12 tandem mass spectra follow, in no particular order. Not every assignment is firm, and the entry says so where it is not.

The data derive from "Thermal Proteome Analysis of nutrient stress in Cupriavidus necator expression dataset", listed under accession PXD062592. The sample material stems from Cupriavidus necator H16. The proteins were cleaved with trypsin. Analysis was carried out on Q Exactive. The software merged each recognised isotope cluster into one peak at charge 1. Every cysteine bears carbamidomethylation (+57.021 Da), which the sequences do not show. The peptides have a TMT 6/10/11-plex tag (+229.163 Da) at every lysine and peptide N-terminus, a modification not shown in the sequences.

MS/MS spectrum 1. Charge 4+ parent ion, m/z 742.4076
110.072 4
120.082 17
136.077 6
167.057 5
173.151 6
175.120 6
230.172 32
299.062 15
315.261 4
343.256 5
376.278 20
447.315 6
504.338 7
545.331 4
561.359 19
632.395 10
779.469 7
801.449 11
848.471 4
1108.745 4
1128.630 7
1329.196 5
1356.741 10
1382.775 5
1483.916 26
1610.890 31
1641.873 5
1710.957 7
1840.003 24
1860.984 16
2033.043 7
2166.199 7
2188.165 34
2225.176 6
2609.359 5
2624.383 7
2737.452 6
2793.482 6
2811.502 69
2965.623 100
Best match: LGYFKEEGLDVEIVDFAGGAK with a sodium ion in place of a proton (+21.982 Da) (unlocalised)
Chance of being right: 0.90
Alternatives: nothing close
Peaks accounted for:
b15 2188.165
whole tag 230.172
b10 1610.890
y1 376.278
y4 561.359
imm F 120.082
b12 1860.984
y11 1356.741
y5 632.395
y3 504.338
y20 2624.383
y6 779.469
imm Y 136.077
y2 447.315
b1 343.256
y14 1641.873
b8 1382.775
b3-H2O 545.331
a1 315.261

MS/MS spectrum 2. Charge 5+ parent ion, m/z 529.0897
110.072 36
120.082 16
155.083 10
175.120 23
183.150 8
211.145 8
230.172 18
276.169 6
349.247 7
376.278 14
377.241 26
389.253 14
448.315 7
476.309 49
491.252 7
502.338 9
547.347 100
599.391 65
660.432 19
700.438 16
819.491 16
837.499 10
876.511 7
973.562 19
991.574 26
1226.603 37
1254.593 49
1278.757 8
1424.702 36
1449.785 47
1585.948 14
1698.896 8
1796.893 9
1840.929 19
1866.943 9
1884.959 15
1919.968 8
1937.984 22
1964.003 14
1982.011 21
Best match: FVALPGESGELGILPGHTPLITR with a calcium ion in place of two protons (+37.947 Da) (unlocalised)
Chance of being right: 0.90
Alternatives: nothing close
Peaks accounted for:
b3 547.347
y5 599.391
b10 1254.593
b2 476.309
a10 1226.603
b12 1424.702
imm H 110.072
b1 377.241
y9 991.574
y1 175.120
y19 1982.011
y9-H2O 973.562
b4 660.432
whole tag 230.172
imm F 120.082
y7-H2O 819.491
y6 700.438
y18 1884.959
y19-H2O 1964.003
y3 389.253
y7 837.499
internal PG 155.083
y4 502.338
y18-H2O 1866.943
internal LP-CO 183.150
internal LP 211.145
a2 448.315
a1 349.247
y8-H2O 876.511
y2 276.169

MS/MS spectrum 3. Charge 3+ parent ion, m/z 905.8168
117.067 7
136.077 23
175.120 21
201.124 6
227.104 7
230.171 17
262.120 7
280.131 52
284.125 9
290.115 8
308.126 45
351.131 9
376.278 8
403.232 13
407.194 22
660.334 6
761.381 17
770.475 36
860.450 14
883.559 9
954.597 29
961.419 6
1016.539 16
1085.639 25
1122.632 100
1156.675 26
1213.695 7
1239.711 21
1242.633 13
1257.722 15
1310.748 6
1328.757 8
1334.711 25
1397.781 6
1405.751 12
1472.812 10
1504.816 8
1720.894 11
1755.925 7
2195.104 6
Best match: RLGVDLAMATASGPEGVVTAADVER with an M+1 precursor
Chance of being right: 0.99
Alternatives: nothing close
Bond coverage: 15 of 24
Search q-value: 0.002
Peaks accounted for:
b5 770.475
b7 954.597
b9 1156.675
b8 1085.639
y1 175.120
b10-H2O 1239.711
whole tag 230.171
y7 761.381
y10 1016.539
b10 1257.722
y8 860.450
y12 1242.633
y3 403.232
b13 1472.812
b6 883.559
internal GPE 284.125
b11 1328.757
b16 1755.925
internal PE 227.104
b11-H2O 1310.748
b12-H2O 1397.781
internal VT 201.124
y6 660.334

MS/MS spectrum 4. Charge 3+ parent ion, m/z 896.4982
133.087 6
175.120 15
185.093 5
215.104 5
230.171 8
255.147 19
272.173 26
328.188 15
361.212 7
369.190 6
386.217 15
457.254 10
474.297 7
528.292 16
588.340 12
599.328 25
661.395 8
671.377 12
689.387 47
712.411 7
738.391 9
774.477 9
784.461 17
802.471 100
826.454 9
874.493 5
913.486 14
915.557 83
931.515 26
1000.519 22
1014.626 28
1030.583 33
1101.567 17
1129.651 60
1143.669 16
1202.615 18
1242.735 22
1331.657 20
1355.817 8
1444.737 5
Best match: MINTLIVDLIETTSSNIAAANPR with an M+1 precursor
Chance of being right: 0.99
Alternatives: nothing close
Bond coverage: 22 of 22
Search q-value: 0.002
Peaks accounted for:
b5 802.471
b6 915.557
b8 1129.651
b4 689.387
b7 1014.626
y2 272.173
y6 599.328
b9 1242.735
y10 1000.519
y13 1331.657
y2-NH3 255.147
y12 1202.615
b5-H2O 784.461
y11 1101.567
y5 528.292
internal IVD 328.188
y1 175.120
y3 386.217
y9 913.486
b3 588.340
b4-H2O 671.377
y4 457.254
y8 826.454
a5 774.477
whole tag 230.171
a4 661.395
b10 1355.817
y7 712.411
b2 474.297
b1 361.212
y3-NH3 369.190
y14 1444.737
internal VD 215.104

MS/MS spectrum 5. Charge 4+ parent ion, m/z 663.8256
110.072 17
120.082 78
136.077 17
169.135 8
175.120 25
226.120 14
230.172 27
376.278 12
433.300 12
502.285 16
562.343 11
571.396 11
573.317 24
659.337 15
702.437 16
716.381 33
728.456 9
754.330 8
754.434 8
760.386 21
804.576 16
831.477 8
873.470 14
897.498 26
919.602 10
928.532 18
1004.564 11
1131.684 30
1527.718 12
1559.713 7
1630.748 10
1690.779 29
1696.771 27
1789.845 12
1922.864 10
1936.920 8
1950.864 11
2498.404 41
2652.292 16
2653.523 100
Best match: unidentified

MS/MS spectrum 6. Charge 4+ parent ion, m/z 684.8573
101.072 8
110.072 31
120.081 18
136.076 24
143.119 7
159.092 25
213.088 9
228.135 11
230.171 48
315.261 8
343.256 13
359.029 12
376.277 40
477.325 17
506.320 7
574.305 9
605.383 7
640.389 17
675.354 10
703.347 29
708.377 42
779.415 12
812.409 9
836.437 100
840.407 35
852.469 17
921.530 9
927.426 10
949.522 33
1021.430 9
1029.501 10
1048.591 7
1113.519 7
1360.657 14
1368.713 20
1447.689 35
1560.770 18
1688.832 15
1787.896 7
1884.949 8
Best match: no peptide assigned

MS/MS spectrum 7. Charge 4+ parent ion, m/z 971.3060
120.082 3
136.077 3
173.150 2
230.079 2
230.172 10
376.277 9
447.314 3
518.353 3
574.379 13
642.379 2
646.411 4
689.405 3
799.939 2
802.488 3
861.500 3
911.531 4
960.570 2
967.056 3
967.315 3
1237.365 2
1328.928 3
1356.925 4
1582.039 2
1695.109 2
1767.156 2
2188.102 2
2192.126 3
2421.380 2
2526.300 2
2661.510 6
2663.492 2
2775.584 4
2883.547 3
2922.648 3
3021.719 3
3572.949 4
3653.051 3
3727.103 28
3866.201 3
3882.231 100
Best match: ILKGEKPGAIASQTSDNLELFVNTGAAAK, carrying a sodium ion in place of a proton (+21.982 Da) at an undetermined site
Chance of being right: 0.40
Alternatives: nothing close
Peaks accounted for:
parent 3882.231
whole tag 230.172
y1 376.277
b6 1356.925
b20 2775.584
y5 646.411
b21 2922.648
y7 861.500
y2 447.314
parent-NH3++++ iso1 967.315
imm F 120.082
y24 2883.547
y3 518.353
parent-NH3++++ 967.056
b22 3021.719
a6 1328.928
y23 2526.300
b9 1582.039
b10 1695.109
y8 960.570
y13++ 799.939
y19 2188.102

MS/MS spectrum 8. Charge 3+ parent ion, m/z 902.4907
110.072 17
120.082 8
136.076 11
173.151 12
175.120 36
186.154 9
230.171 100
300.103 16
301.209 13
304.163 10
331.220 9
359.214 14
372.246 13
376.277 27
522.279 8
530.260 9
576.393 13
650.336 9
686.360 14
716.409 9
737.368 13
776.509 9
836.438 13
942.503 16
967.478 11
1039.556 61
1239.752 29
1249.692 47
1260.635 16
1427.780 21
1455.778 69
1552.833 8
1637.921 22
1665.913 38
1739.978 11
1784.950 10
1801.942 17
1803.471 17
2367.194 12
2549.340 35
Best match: EYQSVMMKPLPPEASAALQR with an M+1 precursor
Chance of being right: 0.99
Alternatives: nothing close
Bond coverage: 12 of 19
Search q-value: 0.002
Peaks accounted for:
whole tag 230.171
b8 1455.778
y10 1039.556
y12 1249.692
b10 1665.913
y1 175.120
a10 1637.921
a8 1427.780
y9 942.503
b1 359.214
b4 737.368
b5 836.438
b6 967.478
imm Y 136.076
y7 716.409
b3 650.336
a1 331.220
b2 522.279
b9 1552.833

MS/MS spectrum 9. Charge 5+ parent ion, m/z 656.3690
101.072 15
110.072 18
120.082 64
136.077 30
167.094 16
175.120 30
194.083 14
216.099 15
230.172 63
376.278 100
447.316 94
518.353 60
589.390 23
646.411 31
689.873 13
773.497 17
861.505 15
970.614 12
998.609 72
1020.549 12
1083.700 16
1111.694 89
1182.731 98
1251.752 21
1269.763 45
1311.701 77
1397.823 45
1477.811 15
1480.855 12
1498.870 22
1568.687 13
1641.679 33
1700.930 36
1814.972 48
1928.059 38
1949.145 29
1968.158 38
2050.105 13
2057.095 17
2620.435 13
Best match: GEKPGAIASQTSDNLELFVNTGAAAK with an M+1 precursor
Chance of being right: 0.99
Alternatives: nothing close
Bond coverage: 17 of 25
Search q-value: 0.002
Peaks accounted for:
y1 376.278
b8 1182.731
y2 447.316
b7 1111.694
b6 998.609
imm F 120.082
whole tag 230.172
y3 518.353
b14 1814.972
b9 1269.763
b10 1397.823
b15 1928.059
b13 1700.930
y5 646.411
y4 589.390
b11 1498.870
b9-H2O 1251.752
b3 773.497
b16 2057.095
a7 1083.700
internal SQ 216.099
y7 861.505
imm Q 101.072
b11-H2O 1480.855
b16-NH3++ 1020.549
a6 970.614

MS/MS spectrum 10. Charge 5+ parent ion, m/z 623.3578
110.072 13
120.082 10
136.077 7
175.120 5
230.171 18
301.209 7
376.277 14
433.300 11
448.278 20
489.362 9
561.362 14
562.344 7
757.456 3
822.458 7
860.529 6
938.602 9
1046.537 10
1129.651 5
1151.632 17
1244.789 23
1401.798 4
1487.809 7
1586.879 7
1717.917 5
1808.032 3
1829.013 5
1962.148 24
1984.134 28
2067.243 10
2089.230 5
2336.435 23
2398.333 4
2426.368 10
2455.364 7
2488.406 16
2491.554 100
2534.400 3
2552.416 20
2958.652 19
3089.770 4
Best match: AFLPGSLVDVRPIKDTTPYEGK with a sodium ion in place of a proton (+21.982 Da); the site is not settled
Chance of being right: 0.90
Alternatives: nothing close
Peaks accounted for:
y13 1962.148
y19 2552.416
b2 448.278
whole tag 230.171
b9 1151.632
b3 561.362
y1 376.277
y2 433.300
imm F 120.082
y18 2455.364
b1 301.209
y3 562.344
imm Y 136.077
y5 822.458
b15 2089.230
y17 2398.333
b19-NH3 2534.400

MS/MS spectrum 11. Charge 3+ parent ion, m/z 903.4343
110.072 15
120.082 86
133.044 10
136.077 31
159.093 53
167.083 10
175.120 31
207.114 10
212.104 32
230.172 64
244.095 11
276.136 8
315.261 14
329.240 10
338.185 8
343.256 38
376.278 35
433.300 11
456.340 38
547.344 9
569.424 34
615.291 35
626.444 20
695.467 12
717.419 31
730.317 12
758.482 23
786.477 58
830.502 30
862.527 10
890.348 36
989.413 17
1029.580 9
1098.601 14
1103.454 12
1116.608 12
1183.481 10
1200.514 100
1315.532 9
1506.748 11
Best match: ILLGCWGSFQDPNVCDYNYR with an M+2 precursor
Chance of being right: 0.90
Alternatives: nothing close
Bond coverage: 16 of 19
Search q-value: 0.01
Peaks accounted for:
y9 1200.514
imm F 120.082
whole tag 230.172
b5 786.477
imm W 159.093
b2 456.340
b1 343.256
y6 890.348
y4 615.291
b3 569.424
internal PN 212.104
y1 175.120
imm Y 136.077
a5 758.482
b4 626.444
y7 989.413
a1 315.261
b8-H2O 1098.601
y5 730.317
b8 1116.608
y8 1103.454
b11 1506.748
internal QD 244.095
imm C(cam) 133.044
y9-NH3 1183.481
y10 1315.532
b7 1029.580
y2 338.185
internal FQ 276.136

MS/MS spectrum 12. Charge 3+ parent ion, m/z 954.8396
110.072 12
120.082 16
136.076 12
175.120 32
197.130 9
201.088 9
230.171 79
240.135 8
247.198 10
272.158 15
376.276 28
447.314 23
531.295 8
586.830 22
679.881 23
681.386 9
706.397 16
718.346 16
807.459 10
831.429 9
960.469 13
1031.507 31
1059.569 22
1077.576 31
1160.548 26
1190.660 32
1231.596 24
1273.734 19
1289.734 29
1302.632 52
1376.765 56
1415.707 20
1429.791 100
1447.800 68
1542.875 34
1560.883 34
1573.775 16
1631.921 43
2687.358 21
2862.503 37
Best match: unidentified